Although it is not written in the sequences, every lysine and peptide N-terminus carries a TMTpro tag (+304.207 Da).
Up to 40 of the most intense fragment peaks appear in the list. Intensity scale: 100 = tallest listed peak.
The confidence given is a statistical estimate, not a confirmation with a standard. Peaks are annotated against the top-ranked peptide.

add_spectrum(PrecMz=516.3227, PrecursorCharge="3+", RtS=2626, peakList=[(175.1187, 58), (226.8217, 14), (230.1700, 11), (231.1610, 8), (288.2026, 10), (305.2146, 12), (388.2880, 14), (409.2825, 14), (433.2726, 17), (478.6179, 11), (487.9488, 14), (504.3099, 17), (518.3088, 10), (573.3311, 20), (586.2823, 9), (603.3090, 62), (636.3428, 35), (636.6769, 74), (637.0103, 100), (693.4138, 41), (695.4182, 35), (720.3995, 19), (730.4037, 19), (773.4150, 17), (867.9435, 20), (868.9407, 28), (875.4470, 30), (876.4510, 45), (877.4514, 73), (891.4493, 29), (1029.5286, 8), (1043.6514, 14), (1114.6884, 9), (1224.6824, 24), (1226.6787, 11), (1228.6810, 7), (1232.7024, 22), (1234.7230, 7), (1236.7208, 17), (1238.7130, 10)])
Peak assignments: y1 (175.1187), y4++ (409.2825), y6 (1043.6514), y7 (1114.6884), b1 (433.2726), b2 (504.3099), b4 (730.4037), cleaved tag (305.2146)
Top candidate: QAPEIPKR
Est. probability: 90%
Formula: C57[13C]14H121N15[15N]4O18 | Calculated monoisotopic mass: 1545.9488 Da | Precursor error: -1.6 ppm | Matched intensity: 16% | Backbone bonds with an ion: 4 of 7 | Taxon: Bdellovibrio bacteriovorus | Residues the ladder does not order: P3-E4, I5-K7

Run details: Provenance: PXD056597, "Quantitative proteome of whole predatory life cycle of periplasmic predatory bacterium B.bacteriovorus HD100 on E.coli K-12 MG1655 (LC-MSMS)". Source species: Bdellovibrio bacteriovorus HD100. Conditions of this sample: strain: HD100 and K-12 MG1655; material: cell pellet; genotype: wild type; medium: Ca/HEPES buffer. Proteins were digested with trypsin. Recorded on Orbitrap Fusion Lumos.